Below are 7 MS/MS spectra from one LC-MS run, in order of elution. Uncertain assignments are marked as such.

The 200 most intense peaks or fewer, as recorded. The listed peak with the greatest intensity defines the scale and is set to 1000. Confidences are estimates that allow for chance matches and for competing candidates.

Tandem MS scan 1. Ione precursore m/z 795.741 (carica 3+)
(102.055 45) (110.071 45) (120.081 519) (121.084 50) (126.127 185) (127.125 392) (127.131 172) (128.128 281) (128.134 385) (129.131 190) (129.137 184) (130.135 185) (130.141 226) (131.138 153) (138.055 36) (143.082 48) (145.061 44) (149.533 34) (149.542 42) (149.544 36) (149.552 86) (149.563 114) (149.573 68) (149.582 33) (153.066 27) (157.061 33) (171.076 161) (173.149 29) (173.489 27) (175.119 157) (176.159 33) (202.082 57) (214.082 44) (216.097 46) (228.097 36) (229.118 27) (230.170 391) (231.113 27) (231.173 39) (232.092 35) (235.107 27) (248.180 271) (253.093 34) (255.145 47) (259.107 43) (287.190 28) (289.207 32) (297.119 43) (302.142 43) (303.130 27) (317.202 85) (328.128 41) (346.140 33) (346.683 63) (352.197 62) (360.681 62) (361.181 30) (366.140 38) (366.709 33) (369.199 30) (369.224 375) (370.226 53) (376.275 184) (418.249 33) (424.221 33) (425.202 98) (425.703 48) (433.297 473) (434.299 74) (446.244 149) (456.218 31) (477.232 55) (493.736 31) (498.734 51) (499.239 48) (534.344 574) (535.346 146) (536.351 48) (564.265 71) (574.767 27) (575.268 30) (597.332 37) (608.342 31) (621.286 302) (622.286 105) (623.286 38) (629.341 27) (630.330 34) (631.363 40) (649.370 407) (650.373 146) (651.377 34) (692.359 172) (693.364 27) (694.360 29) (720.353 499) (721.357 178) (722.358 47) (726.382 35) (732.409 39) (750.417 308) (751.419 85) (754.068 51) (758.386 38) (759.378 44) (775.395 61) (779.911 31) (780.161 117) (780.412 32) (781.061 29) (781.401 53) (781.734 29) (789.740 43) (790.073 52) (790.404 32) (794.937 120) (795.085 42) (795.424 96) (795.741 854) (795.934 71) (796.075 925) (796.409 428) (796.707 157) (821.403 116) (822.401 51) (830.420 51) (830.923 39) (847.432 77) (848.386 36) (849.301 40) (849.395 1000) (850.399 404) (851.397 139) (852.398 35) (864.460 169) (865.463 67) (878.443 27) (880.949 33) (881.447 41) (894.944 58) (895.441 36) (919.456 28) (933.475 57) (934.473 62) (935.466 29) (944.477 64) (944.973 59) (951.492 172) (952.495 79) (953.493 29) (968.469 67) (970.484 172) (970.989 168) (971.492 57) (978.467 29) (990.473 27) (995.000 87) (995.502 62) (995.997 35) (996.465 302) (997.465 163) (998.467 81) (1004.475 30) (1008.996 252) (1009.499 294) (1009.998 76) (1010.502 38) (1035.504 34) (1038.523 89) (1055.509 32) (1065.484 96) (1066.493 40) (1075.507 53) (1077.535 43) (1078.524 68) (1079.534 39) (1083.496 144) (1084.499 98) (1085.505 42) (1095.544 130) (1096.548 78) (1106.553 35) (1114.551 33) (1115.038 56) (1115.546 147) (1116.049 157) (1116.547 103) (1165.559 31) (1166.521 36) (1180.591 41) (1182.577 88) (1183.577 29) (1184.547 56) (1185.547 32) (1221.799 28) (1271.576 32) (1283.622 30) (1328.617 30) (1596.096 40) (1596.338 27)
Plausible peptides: {"(+229.16)-SEPSESTGAITVRDEVEPPR": "secure"}
Chemical formula: C97[13C]4H166N27[15N]O38 | Theoretical neutral mass: 2384.2022 Da | Share of listed intensity explained: 37% | Order not fixed by the main ion series: P3-S4, S6-G8, I10-D14
Ion assignments: 102.06: imm(E), 126.13: tag reporter, 127.13: tag reporter, 127.13: tag reporter, 128.13: tag reporter, 128.13: tag reporter, 129.13: tag reporter, 129.14: tag reporter, 130.14: tag reporter, 130.14: tag reporter, 131.14: tag reporter, 175.12: y1, 230.17: whole tag, 231.17: whole tag iso1, 255.15: y2-NH3, 289.21: a1, 317.20: b1, 352.20: y3-NH3, 369.22: y3, 370.23: y3 iso1, 418.25: a2, 446.24: b2, 597.33: y5, 630.33: b4, 726.38: y6, 759.38: b5, 789.74: parent-H2O(3+), 790.07: parent-H2O(3+) iso1, 790.40: parent-H2O(3+) iso2, 795.74: parent(3+), 796.08: parent(3+) iso1, 796.41: parent(3+) iso2, 830.42: b14(2+), 830.92: b14(2+) iso1, 878.44: y16(2+), 894.94: b15(2+), 895.44: b15(2+) iso1, 944.48: b16(2+), 944.97: b16(2+) iso1, 970.48: y18(2+), 970.99: y18(2+) iso1, 971.49: y18(2+) iso2, 1004.48: b8, 1009.00: b17(2+), 1009.50: b17(2+) iso1, 1010.00: b17(2+) iso2, 1010.50: b17(2+) iso3, 1075.51: b9, 1180.59: y10-NH3

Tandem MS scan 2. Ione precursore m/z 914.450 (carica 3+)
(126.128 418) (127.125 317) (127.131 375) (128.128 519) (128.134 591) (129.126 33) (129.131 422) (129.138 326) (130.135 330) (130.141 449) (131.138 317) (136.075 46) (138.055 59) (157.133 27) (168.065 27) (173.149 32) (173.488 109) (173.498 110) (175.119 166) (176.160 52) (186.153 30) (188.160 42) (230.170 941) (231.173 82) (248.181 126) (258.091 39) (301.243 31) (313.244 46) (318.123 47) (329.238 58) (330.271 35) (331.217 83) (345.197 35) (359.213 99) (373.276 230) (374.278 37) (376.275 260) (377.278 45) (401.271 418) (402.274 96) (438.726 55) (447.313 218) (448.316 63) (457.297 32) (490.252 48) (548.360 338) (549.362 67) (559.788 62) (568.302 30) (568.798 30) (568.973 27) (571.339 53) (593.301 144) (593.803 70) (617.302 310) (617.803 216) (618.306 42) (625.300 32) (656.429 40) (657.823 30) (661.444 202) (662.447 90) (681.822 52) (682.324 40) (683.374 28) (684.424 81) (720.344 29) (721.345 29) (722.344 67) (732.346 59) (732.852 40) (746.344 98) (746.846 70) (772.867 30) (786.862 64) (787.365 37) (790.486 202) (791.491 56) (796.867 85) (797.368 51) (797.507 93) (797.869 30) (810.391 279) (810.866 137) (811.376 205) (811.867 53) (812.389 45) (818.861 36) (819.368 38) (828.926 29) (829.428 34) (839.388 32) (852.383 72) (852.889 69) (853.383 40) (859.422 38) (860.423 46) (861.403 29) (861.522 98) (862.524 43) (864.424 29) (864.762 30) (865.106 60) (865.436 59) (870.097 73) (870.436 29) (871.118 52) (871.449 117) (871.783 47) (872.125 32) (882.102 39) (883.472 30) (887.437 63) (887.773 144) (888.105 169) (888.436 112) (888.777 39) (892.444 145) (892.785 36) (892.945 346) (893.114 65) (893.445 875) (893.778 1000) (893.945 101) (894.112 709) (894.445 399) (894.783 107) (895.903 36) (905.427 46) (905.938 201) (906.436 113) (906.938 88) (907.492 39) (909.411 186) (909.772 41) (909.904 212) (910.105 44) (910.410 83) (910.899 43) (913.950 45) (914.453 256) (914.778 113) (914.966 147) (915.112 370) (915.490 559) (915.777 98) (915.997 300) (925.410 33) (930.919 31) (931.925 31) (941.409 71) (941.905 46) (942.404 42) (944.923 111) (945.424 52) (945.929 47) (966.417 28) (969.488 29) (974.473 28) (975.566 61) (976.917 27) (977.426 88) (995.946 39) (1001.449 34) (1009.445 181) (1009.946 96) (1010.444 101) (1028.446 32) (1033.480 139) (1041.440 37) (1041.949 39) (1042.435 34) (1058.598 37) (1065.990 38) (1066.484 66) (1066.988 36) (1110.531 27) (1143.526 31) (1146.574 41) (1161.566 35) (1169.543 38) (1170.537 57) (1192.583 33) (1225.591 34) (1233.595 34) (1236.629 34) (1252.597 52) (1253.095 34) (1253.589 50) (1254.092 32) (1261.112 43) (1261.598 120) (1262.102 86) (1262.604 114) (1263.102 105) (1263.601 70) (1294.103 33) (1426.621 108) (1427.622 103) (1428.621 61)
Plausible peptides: {"(+229.16)-EMTERLEEEEEMNAELTAK(+229.16) at M+1": "secure"}
Chemical formula: C108[13C]8H192N26[15N]2O43S2 | Theoretical neutral mass: 2739.3349 Da | Share of listed intensity explained: 32% | Order not fixed by the main ion series: T3-E4, L6-E7, E8-M12
Ion assignments: 126.13: tag reporter, 127.13: tag reporter, 127.13: tag reporter, 128.13: tag reporter, 128.13: tag reporter, 129.13: tag reporter, 129.13: tag reporter, 129.14: tag reporter, 130.14: tag reporter, 130.14: tag reporter, 131.14: tag reporter, 230.17: whole tag, 231.17: whole tag iso1, 331.22: a1, 359.21: b1, 376.28: y1, 377.28: y1 iso1, 438.73: b5(2+), 447.31: y2, 448.32: y2 iso1, 490.25: b2, 548.36: y3, 549.36: y3 iso1, 559.79: b7(2+), 661.44: y4, 662.45: y4 iso1, 720.34: b4, 721.35: b4 iso1, 790.49: y5, 791.49: y5 iso1, 859.42: b5-NH3, 860.42: b5-NH3 iso1, 861.52: y6, 862.52: y6 iso1, 975.57: y7

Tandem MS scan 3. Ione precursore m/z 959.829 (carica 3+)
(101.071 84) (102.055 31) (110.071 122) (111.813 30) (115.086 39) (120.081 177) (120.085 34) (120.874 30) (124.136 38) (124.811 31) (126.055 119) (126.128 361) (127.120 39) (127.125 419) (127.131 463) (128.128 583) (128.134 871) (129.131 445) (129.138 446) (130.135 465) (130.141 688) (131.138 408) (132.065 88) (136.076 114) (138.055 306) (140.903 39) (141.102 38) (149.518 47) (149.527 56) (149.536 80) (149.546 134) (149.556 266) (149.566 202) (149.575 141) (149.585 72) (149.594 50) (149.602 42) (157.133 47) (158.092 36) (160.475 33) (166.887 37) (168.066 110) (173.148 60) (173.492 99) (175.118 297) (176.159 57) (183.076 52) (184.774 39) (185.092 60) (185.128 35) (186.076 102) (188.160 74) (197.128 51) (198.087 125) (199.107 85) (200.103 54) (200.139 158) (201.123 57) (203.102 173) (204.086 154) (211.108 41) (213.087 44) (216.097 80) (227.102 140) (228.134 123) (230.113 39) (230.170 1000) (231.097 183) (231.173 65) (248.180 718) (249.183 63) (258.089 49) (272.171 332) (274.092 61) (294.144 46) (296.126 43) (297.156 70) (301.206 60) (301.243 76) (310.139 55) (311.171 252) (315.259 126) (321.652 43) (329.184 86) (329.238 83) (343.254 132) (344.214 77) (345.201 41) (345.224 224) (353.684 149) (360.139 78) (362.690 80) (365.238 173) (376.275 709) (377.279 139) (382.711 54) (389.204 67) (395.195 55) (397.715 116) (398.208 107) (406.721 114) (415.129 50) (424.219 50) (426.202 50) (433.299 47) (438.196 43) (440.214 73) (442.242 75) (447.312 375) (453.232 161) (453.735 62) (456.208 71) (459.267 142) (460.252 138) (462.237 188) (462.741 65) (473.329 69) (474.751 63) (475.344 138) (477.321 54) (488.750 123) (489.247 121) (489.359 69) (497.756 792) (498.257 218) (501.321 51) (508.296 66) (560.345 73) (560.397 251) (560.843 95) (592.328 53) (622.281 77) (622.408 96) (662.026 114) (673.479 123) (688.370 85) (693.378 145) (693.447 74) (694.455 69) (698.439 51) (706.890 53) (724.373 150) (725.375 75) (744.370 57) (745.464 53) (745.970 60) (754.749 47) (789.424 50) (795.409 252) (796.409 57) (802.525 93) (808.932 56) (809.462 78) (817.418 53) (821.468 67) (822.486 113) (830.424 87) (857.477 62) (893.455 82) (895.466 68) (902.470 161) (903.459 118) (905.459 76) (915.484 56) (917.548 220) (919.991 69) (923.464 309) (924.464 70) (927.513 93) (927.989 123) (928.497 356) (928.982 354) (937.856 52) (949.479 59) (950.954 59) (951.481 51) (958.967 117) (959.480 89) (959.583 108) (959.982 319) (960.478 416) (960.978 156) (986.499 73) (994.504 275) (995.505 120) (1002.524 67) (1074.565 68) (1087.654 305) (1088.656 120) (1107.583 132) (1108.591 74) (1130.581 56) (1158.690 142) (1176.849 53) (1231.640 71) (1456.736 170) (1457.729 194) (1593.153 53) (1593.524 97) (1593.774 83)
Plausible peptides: no reliable match

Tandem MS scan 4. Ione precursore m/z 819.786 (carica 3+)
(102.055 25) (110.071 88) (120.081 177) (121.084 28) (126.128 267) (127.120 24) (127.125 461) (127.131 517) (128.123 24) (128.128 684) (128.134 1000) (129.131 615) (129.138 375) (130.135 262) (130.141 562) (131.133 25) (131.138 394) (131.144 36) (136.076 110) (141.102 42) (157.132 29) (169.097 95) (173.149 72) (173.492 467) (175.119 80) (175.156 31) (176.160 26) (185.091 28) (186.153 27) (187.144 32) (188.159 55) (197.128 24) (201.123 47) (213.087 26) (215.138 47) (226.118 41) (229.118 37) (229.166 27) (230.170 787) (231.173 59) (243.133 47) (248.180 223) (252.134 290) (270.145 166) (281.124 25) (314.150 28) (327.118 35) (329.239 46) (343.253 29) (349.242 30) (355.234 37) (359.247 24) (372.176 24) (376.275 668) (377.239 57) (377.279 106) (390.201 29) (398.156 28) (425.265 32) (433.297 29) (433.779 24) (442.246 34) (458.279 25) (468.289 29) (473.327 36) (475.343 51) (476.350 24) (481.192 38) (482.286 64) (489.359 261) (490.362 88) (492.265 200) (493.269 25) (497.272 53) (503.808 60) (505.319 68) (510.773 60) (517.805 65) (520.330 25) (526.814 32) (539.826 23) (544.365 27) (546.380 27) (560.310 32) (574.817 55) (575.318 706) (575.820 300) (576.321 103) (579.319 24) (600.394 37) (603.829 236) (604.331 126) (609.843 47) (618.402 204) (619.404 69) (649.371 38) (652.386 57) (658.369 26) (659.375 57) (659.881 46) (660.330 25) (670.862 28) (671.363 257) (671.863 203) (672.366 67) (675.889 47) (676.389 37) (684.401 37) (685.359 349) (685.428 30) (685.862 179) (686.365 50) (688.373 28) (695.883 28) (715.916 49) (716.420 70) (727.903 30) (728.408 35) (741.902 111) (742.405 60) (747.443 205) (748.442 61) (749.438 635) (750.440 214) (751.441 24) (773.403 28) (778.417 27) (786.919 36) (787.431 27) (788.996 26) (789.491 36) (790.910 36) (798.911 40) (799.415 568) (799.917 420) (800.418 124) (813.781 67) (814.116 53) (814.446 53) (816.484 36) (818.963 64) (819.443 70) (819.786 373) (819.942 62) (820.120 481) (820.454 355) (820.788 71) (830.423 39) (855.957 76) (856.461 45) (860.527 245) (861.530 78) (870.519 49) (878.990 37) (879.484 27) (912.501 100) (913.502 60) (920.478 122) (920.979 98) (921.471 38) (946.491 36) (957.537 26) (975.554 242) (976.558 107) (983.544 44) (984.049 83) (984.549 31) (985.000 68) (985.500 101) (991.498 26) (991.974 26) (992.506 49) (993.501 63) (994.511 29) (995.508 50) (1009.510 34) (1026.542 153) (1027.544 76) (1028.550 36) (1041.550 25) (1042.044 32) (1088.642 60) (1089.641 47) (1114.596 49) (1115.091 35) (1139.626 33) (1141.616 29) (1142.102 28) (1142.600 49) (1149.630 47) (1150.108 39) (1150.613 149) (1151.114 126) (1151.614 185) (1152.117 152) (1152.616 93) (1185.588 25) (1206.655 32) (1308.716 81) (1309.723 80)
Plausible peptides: {"(+229.16)-FDK(+229.16)NADGYIDLEELK(+229.16)": "secure"}
Chemical formula: C103[13C]12H180N21[15N]3O34 | Theoretical neutral mass: 2456.3407 Da | Share of listed intensity explained: 68% | Order not fixed by the main ion series: none
Ion assignments: 102.06: imm(E), 120.08: imm(F), 121.08: imm(F) iso1, 126.13: tag reporter, 127.12: tag reporter, 127.13: tag reporter, 127.13: tag reporter, 128.12: tag reporter, 128.13: tag reporter, 128.13: tag reporter, 129.13: tag reporter, 129.14: tag reporter, 130.14: tag reporter, 130.14: tag reporter, 131.13: tag reporter, 131.14: tag reporter, 131.14: tag reporter, 136.08: imm(Y), 201.12: internal ID-CO, 215.14: internal LE-CO, 229.12: internal ID, 230.17: whole tag, 231.17: whole tag iso1, 243.13: internal LE, 349.24: a1, 359.25: y1-NH3, 372.18: internal LEE, 376.28: y1, 377.24: b1, 377.28: y1 iso1, 425.27: b3(2+), 482.29: b4(2+), 489.36: y2, 490.36: y2 iso1, 492.27: b2, 493.27: b2 iso1, 517.81: b5(2+), 575.32: b6(2+), 575.82: b6(2+) iso1, 576.32: b6(2+) iso2, 600.39: y3-H2O, 603.83: b7(2+), 604.33: b7(2+) iso1, 618.40: y3, 619.40: y3 iso1, 658.37: internal DK(+229.16)NA, 685.36: b8(2+), 685.86: b8(2+) iso1, 686.37: b8(2+) iso2, 741.90: b9(2+), 742.41: b9(2+) iso1, 747.44: y4, 748.44: y4 iso1, 799.42: b10(2+), 799.92: b10(2+) iso1, 800.42: b10(2+) iso2, 813.78: parent-H2O(3+), 814.12: parent-H2O(3+) iso1, 814.45: parent-H2O(3+) iso2, 819.79: parent(3+), 820.12: parent(3+) iso1, 820.45: parent(3+) iso2, 820.79: parent(3+) iso3, 855.96: b11(2+), 856.46: b11(2+) iso1, 860.53: y5, 861.53: y5 iso1, 920.48: b12(2+), 920.98: b12(2+) iso1, 957.54: y6-H2O, 975.55: y6, 976.56: y6 iso1, 983.54: y13(2+), 984.05: y13(2+) iso1, 984.55: y13(2+) iso2, 985.00: b13(2+), 985.50: b13(2+) iso1, 1041.55: b14(2+), 1042.04: b14(2+) iso1, 1088.64: y7, 1089.64: y7 iso1, 1149.63: b6, 1206.66: b7, 1308.72: y9, 1309.72: y9 iso1

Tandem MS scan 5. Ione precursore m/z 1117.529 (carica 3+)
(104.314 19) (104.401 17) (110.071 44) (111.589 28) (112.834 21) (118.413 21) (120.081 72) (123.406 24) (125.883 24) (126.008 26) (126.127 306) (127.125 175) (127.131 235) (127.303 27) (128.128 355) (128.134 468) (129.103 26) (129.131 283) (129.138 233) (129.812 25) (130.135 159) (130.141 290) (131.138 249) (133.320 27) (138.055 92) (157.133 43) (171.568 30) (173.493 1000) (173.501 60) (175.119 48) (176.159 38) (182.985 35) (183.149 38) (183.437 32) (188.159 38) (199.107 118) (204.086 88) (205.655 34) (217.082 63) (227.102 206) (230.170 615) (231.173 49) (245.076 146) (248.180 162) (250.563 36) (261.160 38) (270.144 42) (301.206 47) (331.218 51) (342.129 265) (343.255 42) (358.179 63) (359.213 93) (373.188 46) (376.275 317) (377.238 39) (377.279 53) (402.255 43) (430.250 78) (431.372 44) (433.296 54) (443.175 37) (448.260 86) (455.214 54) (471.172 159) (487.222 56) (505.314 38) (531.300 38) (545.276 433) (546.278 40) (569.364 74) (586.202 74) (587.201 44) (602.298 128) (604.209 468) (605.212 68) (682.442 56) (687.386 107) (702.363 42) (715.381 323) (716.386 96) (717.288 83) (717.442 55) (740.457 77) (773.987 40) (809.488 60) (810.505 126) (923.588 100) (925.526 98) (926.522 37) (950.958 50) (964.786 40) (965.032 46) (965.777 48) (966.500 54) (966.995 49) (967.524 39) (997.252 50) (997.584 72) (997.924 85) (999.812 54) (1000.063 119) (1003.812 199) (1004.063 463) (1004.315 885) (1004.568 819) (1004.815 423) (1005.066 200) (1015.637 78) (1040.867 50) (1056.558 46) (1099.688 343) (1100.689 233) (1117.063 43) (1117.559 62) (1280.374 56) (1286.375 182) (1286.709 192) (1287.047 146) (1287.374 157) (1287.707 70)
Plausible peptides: {"(+229.16)-EAN(+0.98)GLPLM(+15.99)ESNC(+57.02)FDPNK(+229.16)IQLPEDED": "uncertain", "(+229.16)-EAN(+0.98)GLPLMESNC(+57.02)FDP(+15.99)NK(+229.16)IQLPEDED": "uncertain"}
Same sequence; the site is what is uncertain.
Ion assignments for the leading candidate: 120.08: imm(F), 126.13: tag reporter, 127.13: tag reporter, 127.13: tag reporter, 128.13: tag reporter, 128.13: tag reporter, 129.13: tag reporter, 129.14: tag reporter, 130.14: tag reporter, 130.14: tag reporter, 131.14: tag reporter, 230.17: whole tag, 231.17: whole tag iso1, 245.08: y2-H2O, 331.22: a1, 359.21: b1, 402.26: a2, 430.25: b2, 545.28: b3, 546.28: b3 iso1, 586.20: y5-H2O, 587.20: y5-H2O iso1, 602.30: b4, 604.21: y5, 605.21: y5 iso1, 687.39: a5, 715.38: b5, 716.39: b5 iso1, 717.29: y6, 925.53: b7, 926.52: b7 iso1

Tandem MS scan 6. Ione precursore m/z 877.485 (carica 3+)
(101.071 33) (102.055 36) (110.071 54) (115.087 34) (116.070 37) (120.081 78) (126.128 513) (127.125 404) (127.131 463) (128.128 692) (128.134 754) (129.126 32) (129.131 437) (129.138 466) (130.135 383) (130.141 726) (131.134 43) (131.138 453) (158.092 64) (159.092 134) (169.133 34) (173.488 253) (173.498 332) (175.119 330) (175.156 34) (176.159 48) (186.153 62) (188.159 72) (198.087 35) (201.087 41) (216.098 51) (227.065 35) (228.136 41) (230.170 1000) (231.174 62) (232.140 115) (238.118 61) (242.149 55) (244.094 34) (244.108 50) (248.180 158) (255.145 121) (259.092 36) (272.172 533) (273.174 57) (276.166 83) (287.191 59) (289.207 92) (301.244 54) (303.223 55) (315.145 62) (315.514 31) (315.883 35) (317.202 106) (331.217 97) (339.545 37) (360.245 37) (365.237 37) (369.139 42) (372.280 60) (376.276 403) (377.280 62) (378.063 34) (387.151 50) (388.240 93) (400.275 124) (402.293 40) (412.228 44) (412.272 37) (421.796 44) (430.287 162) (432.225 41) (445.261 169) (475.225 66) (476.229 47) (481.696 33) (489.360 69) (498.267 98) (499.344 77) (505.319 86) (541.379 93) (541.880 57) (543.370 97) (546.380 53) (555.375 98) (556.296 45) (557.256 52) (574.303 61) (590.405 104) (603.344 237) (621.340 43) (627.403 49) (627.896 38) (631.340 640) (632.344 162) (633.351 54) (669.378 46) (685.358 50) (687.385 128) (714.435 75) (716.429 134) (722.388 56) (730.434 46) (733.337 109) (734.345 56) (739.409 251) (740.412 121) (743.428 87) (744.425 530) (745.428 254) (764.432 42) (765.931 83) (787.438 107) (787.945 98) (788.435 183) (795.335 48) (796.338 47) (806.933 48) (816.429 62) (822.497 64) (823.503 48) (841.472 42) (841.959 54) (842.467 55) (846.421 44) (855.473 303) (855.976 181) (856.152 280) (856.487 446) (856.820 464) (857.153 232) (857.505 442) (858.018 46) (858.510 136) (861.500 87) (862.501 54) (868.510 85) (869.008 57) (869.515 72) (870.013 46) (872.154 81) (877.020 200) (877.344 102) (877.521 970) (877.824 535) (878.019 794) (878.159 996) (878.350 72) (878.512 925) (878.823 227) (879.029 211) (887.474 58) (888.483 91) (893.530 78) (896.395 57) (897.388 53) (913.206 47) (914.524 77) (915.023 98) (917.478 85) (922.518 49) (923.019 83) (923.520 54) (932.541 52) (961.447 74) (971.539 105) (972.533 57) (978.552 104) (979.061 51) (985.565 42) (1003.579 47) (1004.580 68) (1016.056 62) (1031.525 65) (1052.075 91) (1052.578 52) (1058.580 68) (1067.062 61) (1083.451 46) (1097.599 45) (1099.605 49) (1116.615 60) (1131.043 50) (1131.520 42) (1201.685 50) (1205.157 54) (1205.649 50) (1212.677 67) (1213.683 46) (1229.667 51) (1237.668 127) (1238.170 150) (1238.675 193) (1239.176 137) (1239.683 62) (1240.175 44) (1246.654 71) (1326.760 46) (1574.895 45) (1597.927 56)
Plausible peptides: {"(+229.16)-SQEGRPM(+15.99)QVIGALIGK(+229.16)Q(+0.98)EGR at M+1": "uncertain"}
Ion assignments: 101.07: imm(Q), 102.06: imm(E), 126.13: tag reporter, 127.13: tag reporter, 127.13: tag reporter, 128.13: tag reporter, 128.13: tag reporter, 129.13: tag reporter, 129.13: tag reporter, 129.14: tag reporter, 130.14: tag reporter, 130.14: tag reporter, 131.13: tag reporter, 131.14: tag reporter, 158.09: y1-NH3, 175.12: y1, 230.17: whole tag, 231.17: whole tag iso1, 232.14: y2, 289.21: a1, 317.20: b1, 445.26: b2, 556.30: b3-H2O, 574.30: b3, 806.93: b13(2+), 887.47: y6-NH3, 888.48: y6-NH3 iso1

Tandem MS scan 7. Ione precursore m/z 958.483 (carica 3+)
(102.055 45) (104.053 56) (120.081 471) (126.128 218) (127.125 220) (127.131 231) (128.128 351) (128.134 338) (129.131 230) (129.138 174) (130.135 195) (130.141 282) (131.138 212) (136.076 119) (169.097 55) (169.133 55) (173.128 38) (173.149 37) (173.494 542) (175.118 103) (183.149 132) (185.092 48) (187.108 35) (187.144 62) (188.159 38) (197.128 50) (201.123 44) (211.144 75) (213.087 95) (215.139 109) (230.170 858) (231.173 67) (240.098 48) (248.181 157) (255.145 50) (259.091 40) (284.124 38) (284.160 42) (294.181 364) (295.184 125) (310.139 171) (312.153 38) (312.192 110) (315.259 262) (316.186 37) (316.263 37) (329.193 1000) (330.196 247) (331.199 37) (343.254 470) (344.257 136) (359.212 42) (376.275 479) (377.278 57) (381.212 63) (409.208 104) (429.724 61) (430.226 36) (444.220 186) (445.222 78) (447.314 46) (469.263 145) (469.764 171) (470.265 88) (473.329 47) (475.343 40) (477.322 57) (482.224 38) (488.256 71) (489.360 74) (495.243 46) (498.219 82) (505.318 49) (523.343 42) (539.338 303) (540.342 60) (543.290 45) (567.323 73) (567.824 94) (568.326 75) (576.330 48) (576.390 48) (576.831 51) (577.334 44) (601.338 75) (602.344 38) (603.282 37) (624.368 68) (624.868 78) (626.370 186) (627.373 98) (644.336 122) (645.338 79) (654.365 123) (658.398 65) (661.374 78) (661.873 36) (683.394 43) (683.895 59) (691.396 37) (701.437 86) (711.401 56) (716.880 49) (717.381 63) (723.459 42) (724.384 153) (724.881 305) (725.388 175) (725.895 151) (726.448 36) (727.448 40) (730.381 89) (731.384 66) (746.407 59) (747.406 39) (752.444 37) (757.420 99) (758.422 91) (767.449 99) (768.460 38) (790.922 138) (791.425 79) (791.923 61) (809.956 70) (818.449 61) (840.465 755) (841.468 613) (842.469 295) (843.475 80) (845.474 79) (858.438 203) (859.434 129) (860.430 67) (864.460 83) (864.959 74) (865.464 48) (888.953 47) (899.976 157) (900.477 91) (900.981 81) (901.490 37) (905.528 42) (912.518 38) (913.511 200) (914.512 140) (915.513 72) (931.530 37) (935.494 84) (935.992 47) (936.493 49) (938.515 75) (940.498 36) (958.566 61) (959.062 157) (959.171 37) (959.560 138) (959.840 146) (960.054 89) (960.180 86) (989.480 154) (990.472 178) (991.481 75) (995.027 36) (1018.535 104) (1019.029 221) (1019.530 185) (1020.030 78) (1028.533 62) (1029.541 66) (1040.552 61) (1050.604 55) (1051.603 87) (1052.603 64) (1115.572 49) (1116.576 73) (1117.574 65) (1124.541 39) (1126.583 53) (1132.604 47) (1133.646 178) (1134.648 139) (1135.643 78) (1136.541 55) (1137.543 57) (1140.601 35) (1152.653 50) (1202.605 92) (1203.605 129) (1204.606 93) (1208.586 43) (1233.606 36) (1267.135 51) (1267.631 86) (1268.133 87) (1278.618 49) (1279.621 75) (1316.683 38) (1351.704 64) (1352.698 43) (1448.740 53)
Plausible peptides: {"(+229.16)-EEIEQMFAAFPPDVTGNLDYK(+229.16) at M+1": "outside chance", "(+229.16)-EEIEQMFAAFPPDVTGN(+0.98)LDYK(+229.16)": "outside chance"}
A deamidated peptide is hard to tell from a heavier isotope of the unmodified one.
Ion assignments for the leading candidate: 102.06: imm(E), 104.05: imm(M), 120.08: imm(F), 126.13: tag reporter, 127.13: tag reporter, 127.13: tag reporter, 128.13: tag reporter, 128.13: tag reporter, 129.13: tag reporter, 129.14: tag reporter, 130.14: tag reporter, 130.14: tag reporter, 131.14: tag reporter, 136.08: imm(Y), 230.17: whole tag, 231.17: whole tag iso1, 310.14: internal PPD, 312.15: internal PDV, 359.21: b1, 376.28: y1, 377.28: y1 iso1, 409.21: internal PPDV, 469.76: y6(2+), 470.27: y6(2+) iso1, 488.26: b2, 539.34: y2, 540.34: y2 iso1, 601.34: b3, 602.34: b3 iso1, 654.37: y3, 724.38: y11(2+), 724.88: y11(2+) iso1, 725.39: y11(2+) iso2, 725.90: y11(2+) iso3, 730.38: b4, 731.38: b4 iso1, 767.45: y4, 768.46: y4 iso1, 858.44: b5, 859.43: b5 iso1, 860.43: b5 iso2, 864.46: y5-NH3, 865.46: y5-NH3 iso1, 938.52: y6, 989.48: b6, 1136.54: b7, 1137.54: b7 iso1, 1278.62: b9, 1279.62: b9 iso1

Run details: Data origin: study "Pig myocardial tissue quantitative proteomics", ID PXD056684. The biological material was derived from Sus scrofa domesticus. The study asks how low cumulative doses of doxorubicin affect the myocardium of pigs with pre-existing left ventricular pressure overload from aortic banding. Sixteen pigs were split into control, doxorubicin, banding and banding plus doxorubicin groups, and the heart tissue was analysed by TMT10plex quantitative proteomics, with groups mixed within each multiplex run. Cleaved with trypsin. Measured on Orbitrap Fusion (HCD).